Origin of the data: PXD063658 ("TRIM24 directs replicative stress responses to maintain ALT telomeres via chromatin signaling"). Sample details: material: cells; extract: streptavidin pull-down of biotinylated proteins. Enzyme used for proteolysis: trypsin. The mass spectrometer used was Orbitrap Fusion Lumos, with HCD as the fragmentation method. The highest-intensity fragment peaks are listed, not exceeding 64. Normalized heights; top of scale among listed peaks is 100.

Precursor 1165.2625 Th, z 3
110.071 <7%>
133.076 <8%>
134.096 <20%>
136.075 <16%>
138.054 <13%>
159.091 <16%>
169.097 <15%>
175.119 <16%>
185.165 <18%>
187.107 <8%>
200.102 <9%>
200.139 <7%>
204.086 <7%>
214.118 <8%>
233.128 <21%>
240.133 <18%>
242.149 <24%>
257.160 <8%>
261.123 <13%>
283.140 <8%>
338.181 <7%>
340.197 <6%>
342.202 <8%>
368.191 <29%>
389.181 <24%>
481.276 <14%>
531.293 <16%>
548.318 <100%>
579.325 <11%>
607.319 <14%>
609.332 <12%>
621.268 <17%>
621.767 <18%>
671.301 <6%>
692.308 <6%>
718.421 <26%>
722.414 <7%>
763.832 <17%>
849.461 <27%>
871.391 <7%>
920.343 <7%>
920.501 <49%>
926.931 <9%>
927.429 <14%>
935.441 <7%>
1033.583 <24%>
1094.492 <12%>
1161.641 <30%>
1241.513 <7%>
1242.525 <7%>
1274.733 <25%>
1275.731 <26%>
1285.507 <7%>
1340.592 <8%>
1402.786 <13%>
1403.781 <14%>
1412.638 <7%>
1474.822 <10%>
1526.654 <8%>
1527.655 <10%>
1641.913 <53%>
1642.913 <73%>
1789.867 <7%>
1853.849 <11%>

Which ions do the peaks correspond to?
- y(1), 175.119
- y(2), 338.181
- y(4), 548.318
- y(6), 718.421
- y(7), 849.461
- y(8), 920.501
- y(9), 1033.583
- y(10), 1161.641
- y(11), 1274.733
- y(12), 1402.786
- y(15), 1641.913
- b(2), 242.149
- b(5), 607.319
- b(9), 1094.492
- b(10), 1241.513
- b(10) 2+, 621.268
- b(11), 1340.592
- b(13), 1526.654
- b(13) 2+, 763.832
- b(16) 2+, 926.931
- y(4)-NH3, 531.293
- a(5), 579.325
- int PA, 169.097
- int AQ, 200.102
- int VN, 214.118
- int PAA, 240.133
- int PAAQ, 368.191
- int PAAQL, 481.276
- int PAAQLQ, 609.332
- immonium H, 110.071
- immonium Y, 136.075
- b(10) 2+ isotope, 621.767
- b(16) 2+ isotope, 927.429
- b(10) isotope, 1242.525
- y(11) isotope, 1275.731
- y(12) isotope, 1403.781
- b(13) isotope, 1527.655
- y(15) isotope, 1642.913

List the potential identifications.
LQVEHPC[Carbamidomethyl]TEM[Oxidation]VADVNLPAAQLQIAMGIPLYR
P(correct): 99%

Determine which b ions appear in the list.
b2, b5, b9, b10, b11, b13 and b16.